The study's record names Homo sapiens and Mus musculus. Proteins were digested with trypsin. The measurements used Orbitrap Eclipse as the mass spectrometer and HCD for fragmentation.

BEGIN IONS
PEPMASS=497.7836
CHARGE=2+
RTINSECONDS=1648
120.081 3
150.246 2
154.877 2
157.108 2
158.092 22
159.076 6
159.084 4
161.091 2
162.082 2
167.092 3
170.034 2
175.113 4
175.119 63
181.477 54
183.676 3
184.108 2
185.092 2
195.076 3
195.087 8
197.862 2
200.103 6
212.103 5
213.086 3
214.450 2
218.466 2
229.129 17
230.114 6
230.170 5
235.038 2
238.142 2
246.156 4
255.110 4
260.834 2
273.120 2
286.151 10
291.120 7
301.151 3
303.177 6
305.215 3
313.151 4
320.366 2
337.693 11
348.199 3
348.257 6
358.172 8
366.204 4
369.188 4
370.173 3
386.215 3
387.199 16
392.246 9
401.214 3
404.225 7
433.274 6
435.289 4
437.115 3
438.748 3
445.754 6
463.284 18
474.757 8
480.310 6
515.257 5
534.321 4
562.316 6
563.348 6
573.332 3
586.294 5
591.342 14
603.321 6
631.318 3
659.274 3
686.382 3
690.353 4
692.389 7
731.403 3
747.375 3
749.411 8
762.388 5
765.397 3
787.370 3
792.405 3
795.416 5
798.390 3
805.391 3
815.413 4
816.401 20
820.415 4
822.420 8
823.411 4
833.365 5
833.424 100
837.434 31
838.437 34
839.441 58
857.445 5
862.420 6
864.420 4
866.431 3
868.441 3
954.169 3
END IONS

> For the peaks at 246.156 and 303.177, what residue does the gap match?
The gap equals 57.021 and corresponds to glycine (G), which has a residue mass of 57.021.

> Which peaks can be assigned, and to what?
mz,ion
175.119,y1 +R
246.156,y2 +A
303.177,y3 +G
404.225,y4 +T
603.321,y6 +AQ
392.246,b1 +(+304.21)-S
463.284,b2 +A
591.342,b3 +Q
692.389,b4 +T
749.411,b5 +G
157.108,y1-H2O
158.092,y1-NH3
229.129,y2-NH3
286.151,y3-NH3
386.215,y4-H2O
387.199,y4-NH3
515.257,y5-NH3
586.294,y6-NH3
573.332,b3-H2O
731.403,b5-H2O
435.289,a2
563.348,a3
212.103,internal TGA-H2O
230.114,internal TGA
301.151,internal AQT
358.172,internal AQTG
305.215,whole tag

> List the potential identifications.
(+304.21)-SAQTGAR, 98%

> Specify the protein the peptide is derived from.
ATP-dependent RNA helicase DDX54 (DDX54, Q8TDD1, Homo sapiens), residues 162 to 168 (shared; other genes: 1).

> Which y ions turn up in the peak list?
y1, y2, y3, y4 and y6.

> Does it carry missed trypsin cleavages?
There are none.